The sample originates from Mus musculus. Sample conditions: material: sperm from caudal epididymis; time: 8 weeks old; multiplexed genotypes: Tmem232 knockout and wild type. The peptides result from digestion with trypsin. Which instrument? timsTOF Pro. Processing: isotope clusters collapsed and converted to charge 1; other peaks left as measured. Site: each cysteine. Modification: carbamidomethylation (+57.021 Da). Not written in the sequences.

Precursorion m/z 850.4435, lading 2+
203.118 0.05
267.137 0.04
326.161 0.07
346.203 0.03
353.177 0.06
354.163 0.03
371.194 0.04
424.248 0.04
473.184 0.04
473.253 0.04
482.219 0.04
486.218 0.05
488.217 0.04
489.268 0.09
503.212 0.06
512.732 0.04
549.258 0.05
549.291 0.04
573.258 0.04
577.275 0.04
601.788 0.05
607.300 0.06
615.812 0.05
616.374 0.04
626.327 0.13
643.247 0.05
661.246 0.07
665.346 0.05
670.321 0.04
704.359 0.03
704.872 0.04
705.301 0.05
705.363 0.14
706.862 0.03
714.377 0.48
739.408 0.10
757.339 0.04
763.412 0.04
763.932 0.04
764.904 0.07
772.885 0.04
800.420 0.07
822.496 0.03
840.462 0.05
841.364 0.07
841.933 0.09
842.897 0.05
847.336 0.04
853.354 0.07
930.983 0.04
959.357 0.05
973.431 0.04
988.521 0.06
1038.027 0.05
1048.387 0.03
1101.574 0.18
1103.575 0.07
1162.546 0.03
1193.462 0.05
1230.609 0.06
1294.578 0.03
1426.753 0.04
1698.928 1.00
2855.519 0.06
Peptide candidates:
- SSVPVENFTIHGGLSR 99%
Modified residues: none; Calculated mass: 1698.8689 Da; Precursor error: +2.1 ppm; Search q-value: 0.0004; Protein: 2-oxoglutarate dehydrogenase complex component E1 (Ogdh, Q60597); Protein positions: 622-637; Organism: Mus musculus; Precursor neutral mass: 1698.872 Da; Stretches of unproven order: N7-F8, G12-R16
Assigned peaks:
203.118 0.05 = unknown
267.137 0.04 = unknown
326.161 0.07 = unknown
346.203 0.03 = unknown
353.177 0.06 = b4-H2O
354.163 0.03 = unknown
371.194 0.04 = b4
424.248 0.04 = unknown
473.184 0.04 = unknown
473.253 0.04 = unknown
482.219 0.04 = unknown
486.218 0.05 = unknown
488.217 0.04 = unknown
489.268 0.09 = y5
503.212 0.06 = unknown
512.732 0.04 = unknown
549.258 0.05 = unknown
549.291 0.04 = unknown
573.258 0.04 = unknown
577.275 0.04 = unknown
601.788 0.05 = unknown
607.300 0.06 = y11-NH3 2+
615.812 0.05 = y11 2+
616.374 0.04 = unknown
626.327 0.13 = y6
643.247 0.05 = unknown
661.246 0.07 = unknown
665.346 0.05 = y12 2+
670.321 0.04 = unknown
704.359 0.03 = unknown
704.872 0.04 = y13-H2O 2+
705.301 0.05 = unknown
705.363 0.14 = y13-NH3 2+
706.862 0.03 = unknown
714.377 0.48 = unknown
739.408 0.10 = y7
757.339 0.04 = unknown
763.412 0.04 = y14 2+
763.932 0.04 = unknown
764.904 0.07 = unknown
772.885 0.04 = unknown
800.420 0.07 = unknown
822.496 0.03 = unknown
840.462 0.05 = y8
841.364 0.07 = unknown
841.933 0.09 = precursor-NH3 2+
842.897 0.05 = unknown
847.336 0.04 = unknown
853.354 0.07 = unknown
930.983 0.04 = unknown
959.357 0.05 = unknown
973.431 0.04 = unknown
988.521 0.06 = unknown
1038.027 0.05 = unknown
1048.387 0.03 = unknown
1101.574 0.18 = y10
1103.575 0.07 = unknown
1162.546 0.03 = unknown
1193.462 0.05 = unknown
1230.609 0.06 = y11
1294.578 0.03 = unknown
1426.753 0.04 = y13
1698.928 1.00 = unknown
2855.519 0.06 = unknown